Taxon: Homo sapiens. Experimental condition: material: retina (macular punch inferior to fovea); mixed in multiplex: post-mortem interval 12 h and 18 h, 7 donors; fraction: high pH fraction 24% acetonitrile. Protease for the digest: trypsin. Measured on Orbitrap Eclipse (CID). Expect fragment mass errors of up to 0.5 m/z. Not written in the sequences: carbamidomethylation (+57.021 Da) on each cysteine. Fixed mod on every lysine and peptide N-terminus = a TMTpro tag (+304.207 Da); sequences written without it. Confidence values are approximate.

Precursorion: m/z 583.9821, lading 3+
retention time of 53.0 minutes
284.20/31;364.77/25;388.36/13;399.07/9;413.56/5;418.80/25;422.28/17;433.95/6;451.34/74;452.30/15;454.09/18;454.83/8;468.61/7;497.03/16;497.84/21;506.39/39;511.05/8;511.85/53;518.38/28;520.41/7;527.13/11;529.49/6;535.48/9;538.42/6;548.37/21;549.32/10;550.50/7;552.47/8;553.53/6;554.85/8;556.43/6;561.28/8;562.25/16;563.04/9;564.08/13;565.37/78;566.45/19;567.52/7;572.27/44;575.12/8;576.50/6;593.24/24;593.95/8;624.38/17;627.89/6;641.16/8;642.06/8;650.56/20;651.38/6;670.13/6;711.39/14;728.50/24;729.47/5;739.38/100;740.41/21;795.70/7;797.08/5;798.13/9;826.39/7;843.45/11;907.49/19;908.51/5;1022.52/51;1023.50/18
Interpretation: TFADPADYNK [0.99]
Mods: only the fixed ones
Theoretical neutral mass: 1748.9230 Da
Precursor error: +0.8 ppm
Explained intensity: 64%
Backbone bonds with an ion: 7 of 9
Termini: one end was not made by the enzyme
Explained peaks:
284.20/31 none;364.77/25 y3²⁺;388.36/13 none;399.07/9 none;413.56/5 none;418.80/25 b5²⁺;422.28/17 y4²⁺;433.95/6 none;451.34/74 y1;452.30/15 y1+i;454.09/18 none;454.83/8 none;468.61/7 none;497.03/16 none;497.84/21 none;506.39/39 y6²⁺;511.05/8 none;511.85/53 b7²⁺;518.38/28 none;520.41/7 none;527.13/11 none;529.49/6 none;535.48/9 none;538.42/6 none;548.37/21 y2-NH3;549.32/10 y2-NH3+i;550.50/7 none;552.47/8 none;553.53/6 none;554.85/8 none;556.43/6 none;561.28/8 none;562.25/16 none;563.04/9 none;564.08/13 y7²⁺;565.37/78 y2;566.45/19 y2+i;567.52/7 none;572.27/44 none;575.12/8 none;576.50/6 none;593.24/24 b8²⁺;593.95/8 none;624.38/17 b3;627.89/6 none;641.16/8 none;642.06/8 none;650.56/20 b9²⁺;651.38/6 none;670.13/6 none;711.39/14 y3-NH3 or a4;728.50/24 y3;729.47/5 y3+i;739.38/100 b4;740.41/21 b4+i;795.70/7 none;797.08/5 none;798.13/9 none;826.39/7 y4-NH3;843.45/11 y4;907.49/19 b6;908.51/5 b6+i;1022.52/51 b7;1023.50/18 b7+i